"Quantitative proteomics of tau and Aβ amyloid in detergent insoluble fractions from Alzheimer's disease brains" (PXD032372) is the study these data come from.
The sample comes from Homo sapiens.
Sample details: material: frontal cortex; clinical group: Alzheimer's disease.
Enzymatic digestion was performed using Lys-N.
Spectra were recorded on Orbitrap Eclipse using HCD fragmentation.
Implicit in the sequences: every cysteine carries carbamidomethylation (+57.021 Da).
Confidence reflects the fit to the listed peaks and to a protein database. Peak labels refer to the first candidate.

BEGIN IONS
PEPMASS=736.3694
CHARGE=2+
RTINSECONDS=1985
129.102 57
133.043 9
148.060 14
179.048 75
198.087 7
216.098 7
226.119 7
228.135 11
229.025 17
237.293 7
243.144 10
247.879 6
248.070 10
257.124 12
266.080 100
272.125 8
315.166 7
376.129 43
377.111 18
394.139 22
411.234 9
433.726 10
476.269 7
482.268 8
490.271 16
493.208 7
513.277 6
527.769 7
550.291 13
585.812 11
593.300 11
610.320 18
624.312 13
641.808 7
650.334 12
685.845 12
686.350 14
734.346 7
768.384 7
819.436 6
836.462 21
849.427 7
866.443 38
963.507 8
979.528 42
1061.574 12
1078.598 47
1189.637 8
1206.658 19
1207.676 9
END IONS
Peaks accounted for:
imm C(cam)	133.04
y1	179.05
internal QS-H2O	198.09
internal QS	216.10
b2-NH3	226.12
internal VQ	228.14
b2	243.14
y2-H2O	248.07
internal QQ	257.12
y2	266.08
internal VQS	315.17
y3-H2O	376.13
y3-NH3	377.11
y3	394.14
b4	411.23
b8++	433.73
b5	482.27
b9++	490.27
y4	493.21
b6-NH3	593.30
b6	610.32
internal PAAQQQ	624.31
y6	734.35
b8-NH3	849.43
b8	866.44
b9	979.53
b10-NH3	1061.57
b10	1078.60
b11-NH3	1189.64
b11	1206.66
Call: KNPAAQQQLVQSC
Assignment confidence: almost certain
Theoretical neutral mass: 1470.7249 Da; Matched intensity: 71%; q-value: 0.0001; Protein's organism: Homo sapiens; Neutral mass: 1470.724 Da